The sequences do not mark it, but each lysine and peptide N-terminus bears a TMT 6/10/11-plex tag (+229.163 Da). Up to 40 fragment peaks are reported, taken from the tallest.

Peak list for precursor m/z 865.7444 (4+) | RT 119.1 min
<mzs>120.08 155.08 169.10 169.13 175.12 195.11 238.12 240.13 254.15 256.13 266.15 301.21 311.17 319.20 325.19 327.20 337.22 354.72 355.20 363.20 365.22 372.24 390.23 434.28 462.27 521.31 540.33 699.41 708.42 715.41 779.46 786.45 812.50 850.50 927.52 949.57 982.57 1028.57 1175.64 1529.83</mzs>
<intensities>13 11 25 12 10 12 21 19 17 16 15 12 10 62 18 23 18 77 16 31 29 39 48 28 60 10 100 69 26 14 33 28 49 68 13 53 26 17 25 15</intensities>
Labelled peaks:
mz,ion
175.12,y1 +R
699.41,y6
812.50,y7 +I
927.52,y8 +D
1028.57,y9 +T
1175.64,y10 +F
1529.83,y14
301.21,b1 +A
372.24,b2 +A
540.33,b4 +PA
708.42,b6 +PA
779.46,b7 +A
850.50,b8 +A
949.57,b9 +V
155.08,int PG
169.10,int AP
195.11,int PP
238.12,int PTG-H2O
240.13,int APA
254.15,int VPG
256.13,int PTG
266.15,int PAP
311.17,int APAA
325.19,int AVPG
355.20,int VPTG
363.20,int PPPA
365.22,int AVPP
462.27,int PPPAV
521.31,int PAVPGV
120.08,imm(F)
Candidate sequences: {"AAPAPAAAVPPPAVPGVAPVPTGVFTDIPISNIR": 0.90}
Modifications: only the fixed ones
Molecular formula: C158[13C]4H260N39[15N]O43
Theoretical neutral mass: 3458.9493 Da
Explained intensity: 72%
Bond coverage: 14 of 33
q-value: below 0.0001
Precursor neutral mass: 3458.948 Da

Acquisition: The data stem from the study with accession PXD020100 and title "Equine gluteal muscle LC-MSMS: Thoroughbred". The specimen is from Equus caballus. Sample details: strain: Thoroughbred; material: gluteus medius muscle; mixed groups: 5 RER-susceptible and 5 control horses in one TMT11 multiplex. Cleavage enzyme: trypsin. Mass spectrometer used: Q Exactive HF.